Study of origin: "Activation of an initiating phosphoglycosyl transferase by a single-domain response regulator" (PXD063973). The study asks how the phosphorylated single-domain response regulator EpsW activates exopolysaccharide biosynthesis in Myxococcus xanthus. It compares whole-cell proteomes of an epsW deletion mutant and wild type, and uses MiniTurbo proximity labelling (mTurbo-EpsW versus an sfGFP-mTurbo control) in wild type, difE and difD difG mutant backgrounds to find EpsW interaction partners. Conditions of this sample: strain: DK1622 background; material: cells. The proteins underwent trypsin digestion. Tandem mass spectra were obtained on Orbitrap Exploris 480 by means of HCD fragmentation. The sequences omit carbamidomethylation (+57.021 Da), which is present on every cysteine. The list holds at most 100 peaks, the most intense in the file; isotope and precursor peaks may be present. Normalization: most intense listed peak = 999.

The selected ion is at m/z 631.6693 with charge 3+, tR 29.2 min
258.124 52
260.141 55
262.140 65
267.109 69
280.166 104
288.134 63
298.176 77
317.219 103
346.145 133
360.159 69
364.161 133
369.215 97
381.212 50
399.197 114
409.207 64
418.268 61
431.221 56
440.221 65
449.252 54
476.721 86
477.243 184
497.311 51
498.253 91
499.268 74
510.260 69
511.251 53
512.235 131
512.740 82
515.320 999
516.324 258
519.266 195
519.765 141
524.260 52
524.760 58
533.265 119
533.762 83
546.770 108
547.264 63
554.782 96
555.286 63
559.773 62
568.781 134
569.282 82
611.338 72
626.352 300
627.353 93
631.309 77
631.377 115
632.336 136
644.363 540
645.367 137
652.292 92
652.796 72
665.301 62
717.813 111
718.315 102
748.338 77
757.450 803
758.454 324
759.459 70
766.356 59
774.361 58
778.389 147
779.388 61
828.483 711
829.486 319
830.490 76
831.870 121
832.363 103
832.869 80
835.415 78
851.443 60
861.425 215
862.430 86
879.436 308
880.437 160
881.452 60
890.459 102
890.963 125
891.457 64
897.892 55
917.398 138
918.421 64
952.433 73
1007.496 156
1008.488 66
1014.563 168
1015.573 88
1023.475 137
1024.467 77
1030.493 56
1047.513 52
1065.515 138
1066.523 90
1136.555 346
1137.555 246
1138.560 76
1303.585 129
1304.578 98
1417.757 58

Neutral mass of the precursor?
In daltons, 1891.986, from (m/z − 1.00728) × 3.

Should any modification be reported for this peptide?
No, none.

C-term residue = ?
Lysine (K).

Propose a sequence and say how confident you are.
LPEHPGFTWAIEPTVAK
Probability: 99%

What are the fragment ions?
internal WA 258.124
internal TW-CO 260.141
internal EH 267.109
internal PTV-H2O 280.166
internal TW 288.134
internal PTV 298.176
y3 317.219
internal PEH 364.161
internal PTVA 369.215
y4 418.268
b8-H2O^2+ 431.221
b8^2+ 440.221
a4 449.252
b4 477.243
y5-H2O 497.311
y9-NH3^2+ 499.268
y5 515.320
y5 isotope 516.324
b9-H2O^2+ 524.260
b9-H2O^2+ isotope 524.760
b9^2+ 533.265
b9^2+ isotope 533.762
b10-H2O^2+ 559.773
b10^2+ 568.781
b10^2+ isotope 569.282
y6-H2O 626.352
y6-H2O isotope 627.353
y6 644.363
y6 isotope 645.367
internal PEHPGF 665.301
y7 757.450
y7 isotope 758.454
y7 2nd isotope 759.459
b7 778.389
b7 isotope 779.388
y8 828.483
y8 isotope 829.486
y8 2nd isotope 830.490
a8 851.443
b8-H2O 861.425
b8-H2O isotope 862.430
b8 879.436
b8 isotope 880.437
y16-H2O^2+ 881.452
y16^2+ 890.459
y16^2+ isotope 890.963
y16^2+ 2nd isotope 891.457
y9 1014.563
y9 isotope 1015.573
b9-H2O 1047.513
b9 1065.515
b9 isotope 1066.523
b10 1136.555
b10 isotope 1137.555
b10 2nd isotope 1138.560
Another precursor seems to contribute: VMDLMGDTLCCVVHDK (3+), giving y2 262.140, b3 346.145, y3 399.197, y7 917.398, y11 1303.585